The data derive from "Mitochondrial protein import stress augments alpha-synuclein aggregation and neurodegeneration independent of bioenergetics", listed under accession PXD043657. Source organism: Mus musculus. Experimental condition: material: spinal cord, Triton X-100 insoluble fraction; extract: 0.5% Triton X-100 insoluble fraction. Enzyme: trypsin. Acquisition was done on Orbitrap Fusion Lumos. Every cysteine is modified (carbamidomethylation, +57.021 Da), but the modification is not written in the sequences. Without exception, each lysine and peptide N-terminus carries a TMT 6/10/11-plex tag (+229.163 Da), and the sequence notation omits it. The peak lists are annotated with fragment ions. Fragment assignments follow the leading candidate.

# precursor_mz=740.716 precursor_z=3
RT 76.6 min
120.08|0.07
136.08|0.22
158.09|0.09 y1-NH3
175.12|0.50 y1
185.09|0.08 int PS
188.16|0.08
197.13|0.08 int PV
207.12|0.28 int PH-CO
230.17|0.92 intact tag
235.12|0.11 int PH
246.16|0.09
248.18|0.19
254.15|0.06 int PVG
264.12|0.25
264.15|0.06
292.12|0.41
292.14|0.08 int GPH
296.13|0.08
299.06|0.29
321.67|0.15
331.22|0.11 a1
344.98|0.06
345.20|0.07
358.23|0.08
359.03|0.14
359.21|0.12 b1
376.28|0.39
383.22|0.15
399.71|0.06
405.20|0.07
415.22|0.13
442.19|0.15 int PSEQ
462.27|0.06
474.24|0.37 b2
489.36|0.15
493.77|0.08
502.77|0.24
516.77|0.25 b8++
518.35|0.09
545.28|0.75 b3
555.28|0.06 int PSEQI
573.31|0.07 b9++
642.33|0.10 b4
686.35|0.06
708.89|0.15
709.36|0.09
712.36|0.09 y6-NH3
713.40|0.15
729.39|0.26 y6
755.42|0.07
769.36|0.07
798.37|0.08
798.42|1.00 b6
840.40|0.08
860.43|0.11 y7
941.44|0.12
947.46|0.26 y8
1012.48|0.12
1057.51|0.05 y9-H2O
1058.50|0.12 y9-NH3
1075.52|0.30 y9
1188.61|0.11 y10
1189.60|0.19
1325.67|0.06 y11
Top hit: EDAPVGPHLQSMPSEQIR
Match probability: 0.99
Modifications: only the fixed ones; Elemental formula: C92[13C]4H155N26[15N]O31S; Theoretical neutral mass: 2219.1208 Da; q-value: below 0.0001; Protein match: Eukaryotic translation initiation factor 3 subunit A (Eif3a, P23116); Protein positions: 503-520; Taxon: Mus musculus; Order not shown by the fragments: V5-G6, P13-I17